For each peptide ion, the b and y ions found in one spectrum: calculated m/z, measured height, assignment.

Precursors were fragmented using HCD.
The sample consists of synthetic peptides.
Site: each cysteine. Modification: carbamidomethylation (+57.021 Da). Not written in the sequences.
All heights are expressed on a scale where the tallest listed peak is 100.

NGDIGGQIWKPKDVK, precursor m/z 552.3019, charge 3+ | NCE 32
[147.113, 27%] y(1)
[172.072, 35%] b(2)
[246.181, 60%] y(2)
[287.099, 34%] b(3)
[357.729, 1%] y(6)^2
[361.208, 6%] y(3)
[400.183, 2%] b(4)
[450.769, 2%] y(7)^2
[489.303, 1%] y(4)
[507.311, 5%] y(8)^2
[571.340, 3%] y(9)^2
[586.356, 36%] y(5)
[599.851, 16%] y(10)^2
[628.362, 100%] y(11)^2
[684.904, 47%] y(12)^2
[705.362, 3%] b(13)^2
[714.451, 11%] y(6)
[742.417, 19%] y(13)^2
[770.928, 21%] y(14)^2
[900.530, 25%] y(7)
[1013.614, 9%] y(8)
[1255.716, 2%] y(11)

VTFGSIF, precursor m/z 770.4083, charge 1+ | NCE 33
[166.086, 12%] y(1)
[201.123, 100%] b(2)
[279.170, 50%] y(2)
[348.192, 17%] b(3)
[405.213, 66%] b(4)
[423.224, 12%] y(4)
[492.245, 46%] b(5)
[570.292, 18%] y(5)
[605.329, 12%] b(6)

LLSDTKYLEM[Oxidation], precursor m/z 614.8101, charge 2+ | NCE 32
[166.053, 31%] y(1)
[227.175, 35%] b(2)
[295.096, 9%] y(2)
[314.207, 4%] b(3)
[408.180, 5%] y(3)
[429.234, 1%] b(4)
[571.243, 13%] y(4)
[658.377, 2%] b(6)
[699.338, 9%] y(5)
[800.386, 22%] y(6)
[821.440, 11%] b(7)
[915.413, 17%] y(7)
[934.524, 4%] b(8)
[1002.445, 100%] y(8)
[1063.567, 5%] b(9)
[1115.529, 12%] y(9)

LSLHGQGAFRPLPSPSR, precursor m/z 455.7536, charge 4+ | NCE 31
[175.119, 7%] y(1)
[180.106, 2%] y(3)^2
[201.123, 5%] b(2)
[262.151, 2%] y(2)
[272.148, 1%] y(5)^2
[359.204, 14%] y(3)
[446.236, 5%] y(4)
[455.267, 2%] y(8)^2
[456.240, 2%] b(9)^2
[502.936, 100%] y(14)^3
[528.801, 6%] y(9)^2
[534.291, 3%] b(10)^2
[540.630, 9%] y(15)^3
[543.289, 9%] y(5)
[564.320, 8%] y(10)^2
[569.641, 49%] y(16)^3
[582.817, 4%] b(11)^2
[592.830, 23%] y(11)^2
[639.359, 13%] b(12)^2
[656.860, 14%] y(12)^2
[685.370, 96%] y(13)^2
[753.425, 9%] y(7)
[753.900, 25%] y(14)^2

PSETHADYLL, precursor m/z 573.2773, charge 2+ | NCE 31
[132.102, 25%] y(1)
[185.092, 5%] b(2)
[245.186, 19%] y(2)
[276.624, 7%] b(5)^2
[369.656, 100%] b(7)^2
[451.188, 47%] b(8)^2
[507.730, 7%] b(9)^2
[552.241, 12%] b(5)
[623.278, 12%] b(6)
[738.305, 66%] b(7)
[901.369, 67%] b(8)
[1014.453, 17%] b(9)
[1048.495, 7%] y(9)

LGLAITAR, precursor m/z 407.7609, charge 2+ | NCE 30
[171.113, 18%] b(2)
[175.119, 20%] y(1)
[230.648, 3%] y(4)^2
[246.156, 5%] y(2)
[284.197, 15%] b(3)
[347.204, 30%] y(3)
[355.234, 6%] b(4)
[460.288, 64%] y(4)
[531.325, 100%] y(5)
[644.409, 29%] y(6)
[701.430, 84%] y(7)

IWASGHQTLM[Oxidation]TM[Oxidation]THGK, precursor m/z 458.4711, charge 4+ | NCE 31
[147.113, 12%] y(1)
[204.134, 50%] y(2)
[295.142, 5%] y(5)^2
[300.171, 47%] b(2)
[341.193, 41%] y(3)
[345.666, 20%] y(6)^2
[419.183, 20%] y(7)^2
[439.541, 7%] y(11)^3
[441.217, 9%] b(8)^2
[442.241, 47%] y(4)
[458.548, 12%] y(12)^3
[475.725, 5%] y(8)^2
[487.559, 17%] y(13)^3
[511.238, 46%] y(14)^3
[526.249, 9%] y(9)^2
[562.257, 12%] b(15)^3
[571.277, 6%] b(10)^2
[573.264, 10%] y(15)^3
[589.276, 38%] y(5)
[590.278, 16%] y(10)^2
[658.808, 16%] y(11)^2
[687.319, 11%] y(12)^2
[690.324, 100%] y(6)
[730.835, 46%] y(13)^2
[766.353, 46%] y(14)^2
[837.359, 40%] y(7)
[859.393, 3%] y(15)^2
[881.426, 4%] b(8)
[950.443, 9%] y(8)
[1051.491, 15%] y(9)
[1179.550, 3%] y(10)

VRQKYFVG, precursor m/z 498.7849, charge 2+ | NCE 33
[175.108, 59%] y(2)
[256.177, 19%] b(2)
[322.176, 10%] y(3)
[338.200, 36%] b(5)^2
[384.235, 10%] b(3)
[411.735, 100%] b(6)^2
[449.251, 4%] y(7)^2
[461.269, 48%] b(7)^2
[512.330, 75%] b(4)
[675.394, 79%] b(5)
[741.393, 2%] y(6)
[822.462, 88%] b(6)
[897.494, 2%] y(7)

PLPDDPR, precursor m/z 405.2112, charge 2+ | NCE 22
[175.119, 1%] y(1)
[211.144, 31%] b(2)
[272.172, 100%] y(2)
[300.143, 11%] y(5)^2
[356.685, 2%] y(6)^2
[387.199, 2%] y(3)
[538.251, 25%] b(5)
[599.278, 81%] y(5)
[712.362, 3%] y(6)

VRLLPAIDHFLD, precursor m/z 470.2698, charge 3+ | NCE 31
[134.045, 32%] y(1)
[241.676, 4%] b(4)^2
[247.129, 4%] y(2)
[256.177, 9%] b(2)
[290.202, 16%] b(5)^2
[325.721, 3%] b(6)^2
[369.261, 21%] b(3)
[394.197, 2%] y(3)
[439.777, 2%] b(8)^2
[464.232, 10%] y(8)^2
[482.345, 100%] b(4)
[508.306, 60%] b(9)^2
[531.256, 6%] y(4)
[581.840, 24%] b(10)^2
[638.382, 4%] b(11)^2
[646.283, 15%] y(5)
[650.435, 46%] b(6)
[759.367, 14%] y(6)
[763.519, 3%] b(7)
[830.404, 12%] y(7)
[878.546, 31%] b(8)
[927.457, 8%] y(8)
[1015.605, 4%] b(9)

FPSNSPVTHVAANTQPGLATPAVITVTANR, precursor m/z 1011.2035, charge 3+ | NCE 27
[175.119, 2%] y(1)
[245.128, 1%] b(2)
[461.247, 6%] y(4)
[521.306, 8%] y(10)^2
[533.235, 2%] b(5)
[560.315, 2%] y(5)
[571.830, 3%] y(11)^2
[604.807, 7%] b(12)^2
[661.363, 8%] y(6)
[661.828, 6%] b(13)^2
[712.352, 15%] b(14)^2
[740.928, 51%] y(15)^2
[774.447, 14%] y(7)
[776.381, 33%] b(15)^2
[824.908, 3%] b(16)^2
[830.404, 2%] b(8)
[853.418, 7%] b(17)^2
[873.515, 9%] y(8)
[909.960, 10%] b(18)^2
[945.479, 8%] b(19)^2
[996.003, 15%] b(20)^2
[1041.605, 100%] y(10)
[1066.532, 7%] b(10)
[1129.582, 2%] b(23)^2
[1137.569, 6%] b(11)
[1142.653, 32%] y(11)
[1208.606, 6%] b(12)
[1213.690, 27%] y(12)
[1322.649, 3%] b(13)
[1383.795, 7%] y(14)
[1480.848, 51%] y(15)
[1551.755, 25%] b(15)

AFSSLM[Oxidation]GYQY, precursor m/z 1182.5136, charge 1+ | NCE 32
[219.113, 95%] b(2)
[306.145, 57%] b(3)
[310.140, 100%] y(2)
[393.177, 43%] b(4)
[473.203, 17%] y(3)
[506.261, 85%] b(5)
[653.296, 53%] b(6)
[677.260, 72%] y(5)
[710.318, 60%] b(7)
[790.344, 25%] y(6)
[873.381, 43%] b(8)

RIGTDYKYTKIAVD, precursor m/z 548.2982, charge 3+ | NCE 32
[134.045, 10%] y(1)
[233.113, 10%] y(2)
[304.150, 1%] y(3)
[428.262, 3%] b(4)
[469.271, 6%] y(8)^2
[499.259, 10%] b(8)^2
[543.289, 100%] b(5)
[549.783, 4%] b(9)^2
[550.803, 12%] y(9)^2
[613.830, 13%] b(10)^2
[646.377, 9%] y(6)
[670.372, 7%] b(11)^2
[705.891, 17%] b(12)^2
[706.352, 28%] b(6)
[755.425, 4%] b(13)^2
[809.440, 20%] y(7)
[834.447, 8%] b(7)
[937.535, 3%] y(8)